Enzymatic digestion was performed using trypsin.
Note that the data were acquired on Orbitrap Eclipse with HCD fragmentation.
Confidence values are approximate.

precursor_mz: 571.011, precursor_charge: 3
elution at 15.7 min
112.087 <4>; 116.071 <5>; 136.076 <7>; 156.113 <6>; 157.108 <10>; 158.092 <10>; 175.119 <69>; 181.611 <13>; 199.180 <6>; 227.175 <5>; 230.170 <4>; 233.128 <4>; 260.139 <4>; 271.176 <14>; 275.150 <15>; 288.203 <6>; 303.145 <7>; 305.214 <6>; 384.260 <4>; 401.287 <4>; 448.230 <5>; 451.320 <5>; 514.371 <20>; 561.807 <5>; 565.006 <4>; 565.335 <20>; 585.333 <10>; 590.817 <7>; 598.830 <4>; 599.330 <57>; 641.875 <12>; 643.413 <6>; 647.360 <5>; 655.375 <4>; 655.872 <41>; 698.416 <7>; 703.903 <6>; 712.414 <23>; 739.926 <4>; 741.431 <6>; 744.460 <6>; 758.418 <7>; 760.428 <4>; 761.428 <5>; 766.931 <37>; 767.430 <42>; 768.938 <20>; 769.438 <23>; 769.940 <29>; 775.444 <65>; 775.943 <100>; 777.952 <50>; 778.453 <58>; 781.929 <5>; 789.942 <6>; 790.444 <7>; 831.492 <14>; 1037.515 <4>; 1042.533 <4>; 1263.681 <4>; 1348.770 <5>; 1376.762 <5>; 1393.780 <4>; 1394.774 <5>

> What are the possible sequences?
RYQK[TMTpro]STELLIR (99%)

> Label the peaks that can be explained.
175.119 (y1), 599.330 (b7++), 655.872 (b8++), 712.414 (b9++), 514.371 (y4), 565.335 (precursor-NH3+++), 271.176 (y2-NH3), 831.492 (y7), 158.092 (y1-NH3), 157.108 (y1-H2O), 303.145 (b2-NH3), 136.076 (imm(Y)), 590.817 (b7-NH3++), 288.203 (y2), 199.180 (int(LL-CO)), 305.214 (tag ion), 744.460 (y6), 643.413 (y5), 703.903 (b9-NH3++), 227.175 (int(LL)), 647.360 (b8-NH3++), 448.230 (b3), 112.087 (imm(R-NH3)), 401.287 (y3), 384.260 (y3-NH3), 565.006 (precursor-H2O+++)

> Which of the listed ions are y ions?
y1, y2, y3, y4, y5, y6 and y7.